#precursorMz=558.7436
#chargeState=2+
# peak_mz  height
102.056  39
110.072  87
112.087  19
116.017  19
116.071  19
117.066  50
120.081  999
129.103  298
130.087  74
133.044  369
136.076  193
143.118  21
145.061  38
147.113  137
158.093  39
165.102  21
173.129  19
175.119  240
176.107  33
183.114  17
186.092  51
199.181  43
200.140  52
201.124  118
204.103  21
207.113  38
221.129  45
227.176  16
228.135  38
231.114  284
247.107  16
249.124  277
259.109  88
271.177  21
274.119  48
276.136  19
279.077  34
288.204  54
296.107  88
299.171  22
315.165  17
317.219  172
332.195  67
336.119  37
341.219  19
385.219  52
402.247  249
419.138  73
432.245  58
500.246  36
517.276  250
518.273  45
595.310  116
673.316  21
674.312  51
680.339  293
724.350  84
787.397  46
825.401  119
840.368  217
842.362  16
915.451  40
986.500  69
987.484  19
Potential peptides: {"EFC[Carbamidomethyl]YDNLR": "99%"}
PTMs: carbamidomethylation on C3
Error: +1.8 ppm
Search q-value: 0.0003
Species: Neurospora crassa
Stretches of unproven order: E1-F2
Peaks accounted for: 102.06: a1; 112.09: Imm-R-NH3; 120.08: Imm-F; 133.04: Imm-C(cam); 136.08: Imm-Y; 158.09: y1-NH3; 175.12: y1; 200.14: int(NL-CO); 228.14: int(NL); 249.12: a2; 259.11: b2-H2O; 271.18: y2-NH3; 288.20: y2; 385.22: y3-NH3; 402.25: y3; 419.14: b3-H2O; 500.25: y4-NH3; 517.28: y4; 680.34: y5; 840.37: y6

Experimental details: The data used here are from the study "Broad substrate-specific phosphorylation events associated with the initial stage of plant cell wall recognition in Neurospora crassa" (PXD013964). Origin (species): Neurospora crassa. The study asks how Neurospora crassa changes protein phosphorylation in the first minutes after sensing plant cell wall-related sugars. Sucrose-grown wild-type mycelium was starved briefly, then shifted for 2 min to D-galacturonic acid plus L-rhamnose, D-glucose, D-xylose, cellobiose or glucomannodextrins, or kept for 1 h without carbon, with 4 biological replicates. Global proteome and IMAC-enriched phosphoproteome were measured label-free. Experimental condition: strain: FGSC 2489; genotype: wild type; medium: Vogel's salts, pre-grown on 2% sucrose; treatment: D-xylose; dose: 2 mM; time: 2 minute. The protein sample was treated with trypsin for digestion. The peptides were measured on Q Exactive.